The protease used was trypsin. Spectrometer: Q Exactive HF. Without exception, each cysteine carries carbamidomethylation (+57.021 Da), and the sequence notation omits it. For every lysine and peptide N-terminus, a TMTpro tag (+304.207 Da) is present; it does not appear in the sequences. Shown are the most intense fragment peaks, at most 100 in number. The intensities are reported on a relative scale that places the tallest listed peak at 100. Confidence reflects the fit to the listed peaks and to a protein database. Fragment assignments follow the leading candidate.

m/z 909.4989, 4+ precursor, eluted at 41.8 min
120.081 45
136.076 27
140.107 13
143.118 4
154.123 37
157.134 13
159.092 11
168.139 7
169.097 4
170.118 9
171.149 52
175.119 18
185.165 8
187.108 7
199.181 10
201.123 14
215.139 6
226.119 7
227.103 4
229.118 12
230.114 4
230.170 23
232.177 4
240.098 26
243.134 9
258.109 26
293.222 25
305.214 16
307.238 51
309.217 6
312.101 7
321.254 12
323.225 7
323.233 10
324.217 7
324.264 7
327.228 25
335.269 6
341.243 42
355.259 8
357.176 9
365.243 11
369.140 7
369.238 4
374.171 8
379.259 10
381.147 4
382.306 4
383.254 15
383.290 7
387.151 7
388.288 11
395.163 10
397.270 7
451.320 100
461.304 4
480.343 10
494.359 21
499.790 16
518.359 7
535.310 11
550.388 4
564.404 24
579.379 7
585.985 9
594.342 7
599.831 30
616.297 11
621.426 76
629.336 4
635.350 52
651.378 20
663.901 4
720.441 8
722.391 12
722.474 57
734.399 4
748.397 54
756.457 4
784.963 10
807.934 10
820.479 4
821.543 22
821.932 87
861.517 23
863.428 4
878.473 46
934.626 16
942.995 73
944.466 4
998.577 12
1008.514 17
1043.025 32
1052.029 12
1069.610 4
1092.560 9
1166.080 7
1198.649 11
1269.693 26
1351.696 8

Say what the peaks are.
451.320,y1 +K
564.404,y2 +I
621.426,y3 +G
722.474,y4 +T
821.543,y5 +V
934.626,y6 +L
651.378,b3 +QFA
861.517,b5 +PI
998.577,b6 +H
499.790,b6 2+
1069.610,b7 +A
535.310,b7 2+
1198.649,b8 +E
599.831,b8 2+
1269.693,b9 +A
635.350,b9 2+
748.397,b11 2+ +PE
821.932,b12 2+ +F
878.473,b13 2+ +I
942.995,b14 2+ +E
1008.514,b15 2+ +M
1052.029,b16 2+ +S
1166.080,b18 2+ +VE
1043.025,b16-H2O 2+
1092.560,b17-H2O 2+
169.097,internal AP
187.108,internal SV
201.123,internal VT
215.139,internal IE-CO
227.103,internal PE
229.118,internal VE
230.114,internal EQ-CO
240.098,internal EQ-H2O
243.134,internal IE
258.109,internal EQ
357.176,internal VEQ
369.140,internal EQE-H2O
374.171,internal PEF
387.151,internal EQE
616.297,internal PEFIE
120.081,Imm-F
305.214,intact tag

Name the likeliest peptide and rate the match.
QFAPIHAEAPEFIEMSVEQEILVTGIK
Estimated confidence: 99%

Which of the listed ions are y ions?
y1, y2, y3, y4, y5 and y6.

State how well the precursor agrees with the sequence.
The calculated m/z is 909.4976, so the error is +1.4 ppm.